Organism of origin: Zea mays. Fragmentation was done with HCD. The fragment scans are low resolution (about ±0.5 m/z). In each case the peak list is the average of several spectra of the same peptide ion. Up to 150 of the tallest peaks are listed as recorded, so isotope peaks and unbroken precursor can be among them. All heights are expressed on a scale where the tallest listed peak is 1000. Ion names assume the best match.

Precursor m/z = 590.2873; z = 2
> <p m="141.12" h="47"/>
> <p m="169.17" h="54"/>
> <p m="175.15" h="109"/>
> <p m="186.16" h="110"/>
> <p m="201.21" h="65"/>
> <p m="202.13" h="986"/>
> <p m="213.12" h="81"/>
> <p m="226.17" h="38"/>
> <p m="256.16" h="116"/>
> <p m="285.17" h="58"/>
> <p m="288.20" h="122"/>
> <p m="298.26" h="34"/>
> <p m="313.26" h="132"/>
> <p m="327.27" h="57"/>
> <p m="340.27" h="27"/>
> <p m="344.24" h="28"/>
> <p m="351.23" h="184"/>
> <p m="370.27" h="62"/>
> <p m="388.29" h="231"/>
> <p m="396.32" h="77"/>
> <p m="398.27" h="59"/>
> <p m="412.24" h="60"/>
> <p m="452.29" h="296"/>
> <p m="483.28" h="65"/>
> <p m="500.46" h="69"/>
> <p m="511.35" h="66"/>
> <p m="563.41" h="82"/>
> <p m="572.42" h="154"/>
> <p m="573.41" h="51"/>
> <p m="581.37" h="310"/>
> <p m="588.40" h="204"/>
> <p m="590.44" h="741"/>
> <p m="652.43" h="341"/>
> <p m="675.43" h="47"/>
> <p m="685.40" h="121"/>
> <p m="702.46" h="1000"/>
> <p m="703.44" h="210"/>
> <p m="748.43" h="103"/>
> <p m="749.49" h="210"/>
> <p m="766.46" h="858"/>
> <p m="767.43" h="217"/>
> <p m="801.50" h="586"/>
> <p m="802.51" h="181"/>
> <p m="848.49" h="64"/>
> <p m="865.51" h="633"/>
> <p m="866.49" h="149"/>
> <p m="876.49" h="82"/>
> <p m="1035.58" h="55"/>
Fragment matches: y3 +GM[Oxidation]K = 351.23 | y4 +T = 452.29 | y6 +AE = 652.43 | y7 +N = 766.46 | y8 +V = 865.51 | y10 +GL = 1035.58 | b3 +SGG = 202.13 | y5-H2O = 563.41 | y7-H2O = 748.43 | y7-NH3 = 749.49 | y8-NH3 = 848.49 | b4-NH3 = 298.26 | b5-H2O = 396.32 | b6-NH3 = 511.35 | a6 = 500.46 | a9 = 801.50 | y7 M+1 = 767.43 | y8 M+1 = 866.49
Interpretation: SGGLVNAETGM[Oxidation]K (0.99)
PTMs: oxidation on M11 | Molecular formula: C47H82N14O19S | Calculated monoisotopic mass: 1178.5601 Da | Cleavages seen: 7 of 11 | Stretches of unproven order: S1-G2, A7-E8, G10-K12